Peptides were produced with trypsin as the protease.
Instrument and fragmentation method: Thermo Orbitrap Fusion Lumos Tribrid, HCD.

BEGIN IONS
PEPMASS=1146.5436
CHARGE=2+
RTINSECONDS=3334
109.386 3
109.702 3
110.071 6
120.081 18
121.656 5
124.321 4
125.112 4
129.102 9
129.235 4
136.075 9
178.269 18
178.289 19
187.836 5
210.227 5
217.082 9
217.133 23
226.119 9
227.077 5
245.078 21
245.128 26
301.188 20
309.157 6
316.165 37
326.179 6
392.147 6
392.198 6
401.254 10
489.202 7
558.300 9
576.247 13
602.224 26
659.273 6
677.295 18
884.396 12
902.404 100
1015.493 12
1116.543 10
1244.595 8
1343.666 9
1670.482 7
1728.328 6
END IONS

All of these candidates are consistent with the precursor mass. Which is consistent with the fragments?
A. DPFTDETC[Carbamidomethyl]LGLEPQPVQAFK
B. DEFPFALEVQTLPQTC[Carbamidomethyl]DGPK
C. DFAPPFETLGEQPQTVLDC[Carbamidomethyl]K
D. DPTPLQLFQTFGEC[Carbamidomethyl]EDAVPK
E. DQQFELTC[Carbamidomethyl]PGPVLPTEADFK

Option B.

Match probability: 0.99
What each peak is:
* 120.081 = Imm-F
* 129.102 = y1-H2O
* 217.082 = a2
* 217.133 = int FP-CO
* 226.119 = int PQ
* 245.078 = b2
* 245.128 = int FP
* 301.188 = y3
* 316.165 = int PFA
* 392.147 = b3
* 392.198 = int FPF
* 489.202 = b4
* 576.247 = y5
* 602.224 = int PQTC[Carbamidomethyl]D
* 677.295 = y6
* 884.396 = y8-H2O
* 902.404 = y8
* 1015.493 = y9
* 1116.543 = y10
* 1244.595 = y11
* 1343.666 = y12